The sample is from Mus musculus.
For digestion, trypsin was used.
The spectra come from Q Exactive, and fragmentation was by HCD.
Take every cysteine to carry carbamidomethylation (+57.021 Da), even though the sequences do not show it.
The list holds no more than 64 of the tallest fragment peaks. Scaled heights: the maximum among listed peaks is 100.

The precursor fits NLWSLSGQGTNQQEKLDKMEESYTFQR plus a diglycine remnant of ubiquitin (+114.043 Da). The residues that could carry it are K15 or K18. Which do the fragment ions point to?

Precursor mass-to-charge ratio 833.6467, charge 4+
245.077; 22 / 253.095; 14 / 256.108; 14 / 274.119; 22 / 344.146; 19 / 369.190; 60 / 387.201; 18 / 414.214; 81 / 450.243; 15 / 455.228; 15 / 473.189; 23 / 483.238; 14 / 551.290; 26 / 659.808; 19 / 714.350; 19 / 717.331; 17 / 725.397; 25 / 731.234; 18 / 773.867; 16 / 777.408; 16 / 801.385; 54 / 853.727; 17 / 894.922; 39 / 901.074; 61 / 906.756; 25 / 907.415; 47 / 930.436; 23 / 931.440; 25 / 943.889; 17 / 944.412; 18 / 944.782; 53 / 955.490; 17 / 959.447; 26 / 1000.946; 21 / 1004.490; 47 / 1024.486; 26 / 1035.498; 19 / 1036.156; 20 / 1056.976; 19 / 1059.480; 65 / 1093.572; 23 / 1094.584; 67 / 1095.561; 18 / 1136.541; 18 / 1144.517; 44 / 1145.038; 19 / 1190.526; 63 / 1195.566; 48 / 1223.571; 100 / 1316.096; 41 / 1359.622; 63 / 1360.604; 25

The location is K15: NLWSLSGQGTNQQEK[GG]LDKMEESYTFQR. A modification at K15 accounts for y10 2+ at 659.808, y11 2+ at 717.331 and y12 2+ at 773.867, whereas one at K18 does not.

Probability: 0.98
Annotated peaks: 1223.571 -> y19 2+; 414.214 -> b3; 1059.480 -> y8; 1359.622 -> y22 2+; 1190.526 -> y9; 369.190 -> int LWS-H2O; 801.385 -> y6; 1144.517 -> y17 2+; 1316.096 -> y21 2+; 894.922 -> y13 2+; 551.290 -> y4; 959.447 -> y14 2+; 931.440 -> y7 M+1; 906.756 -> y22 3+; 930.436 -> y7; 274.119 -> int WS; 659.808 -> y10 2+; 714.350 -> y5; 1035.498 -> y25 3+; 387.201 -> int LWS; 717.331 -> y11 2+; 773.867 -> y12 2+; 450.243 -> y3; 483.238 -> b4-H2O; 256.108 -> int WS-H2O